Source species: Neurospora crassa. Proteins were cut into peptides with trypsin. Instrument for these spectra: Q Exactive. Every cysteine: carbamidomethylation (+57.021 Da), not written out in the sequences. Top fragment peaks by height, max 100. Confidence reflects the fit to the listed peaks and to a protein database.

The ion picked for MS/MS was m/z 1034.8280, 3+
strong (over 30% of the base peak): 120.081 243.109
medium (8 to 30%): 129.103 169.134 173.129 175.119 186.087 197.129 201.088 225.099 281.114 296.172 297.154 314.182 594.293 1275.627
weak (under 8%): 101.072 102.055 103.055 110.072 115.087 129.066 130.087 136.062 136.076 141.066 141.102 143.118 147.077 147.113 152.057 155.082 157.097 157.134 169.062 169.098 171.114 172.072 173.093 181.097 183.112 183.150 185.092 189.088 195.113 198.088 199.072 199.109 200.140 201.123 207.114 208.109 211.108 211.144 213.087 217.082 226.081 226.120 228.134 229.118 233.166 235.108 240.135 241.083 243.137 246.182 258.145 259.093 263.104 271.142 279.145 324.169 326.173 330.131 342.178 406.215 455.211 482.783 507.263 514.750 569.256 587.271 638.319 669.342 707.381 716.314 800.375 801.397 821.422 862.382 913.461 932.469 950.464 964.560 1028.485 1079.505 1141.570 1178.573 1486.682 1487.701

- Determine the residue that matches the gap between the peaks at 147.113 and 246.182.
  The match is valine (V): gap 99.069, residue mass 99.068.

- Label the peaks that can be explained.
  120.081  immonium F
243.109  b3+
129.103  y1-H2O+
186.087  b2+
173.129  LS-CO internal
594.293  y5+
169.134  VP-CO internal
225.099  b3-H2O+
314.182  a4+
197.129  VP internal
1275.627  y11+
201.123  LS internal
183.150  PL-CO internal
110.072  immonium H
1079.505  y9+
326.173  EPV internal
147.113  y1+
102.055  immonium E
211.144  PL internal
229.118  ID internal
406.215  y3+
226.081  b3-NH3+
707.381  y6+
324.169  b4-H2O+
569.256  PVEEN internal
821.422  y7+
130.087  y1-NH3+
669.342  PLFSSH internal
259.093  EE internal
507.263  y4+
246.182  y2+
342.178  b4+
169.062  b2-NH3+
950.464  y8+
207.114  FS-CO internal
638.319  y11++
200.140  NI-CO internal
217.082  SE internal
271.142  NGV internal
241.083  EE-H2O internal
228.134  NI internal
235.108  FS internal
1178.573  y10+
199.072  SE-H2O internal
172.072  NG internal
157.097  GV internal
183.112  LS-H2O internal
189.088  ST internal

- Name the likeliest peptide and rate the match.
  ANGVPLFSSHMIDLSEEPVEENISTCVK 99%

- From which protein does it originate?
  Fructose-bisphosphate aldolase (fba, P53444), residues 135 to 162.

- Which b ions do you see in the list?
  b2, b3 and b4.

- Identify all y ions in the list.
  y1, y2, y3, y4, y5, y6, y7, y8, y9, y10 and y11.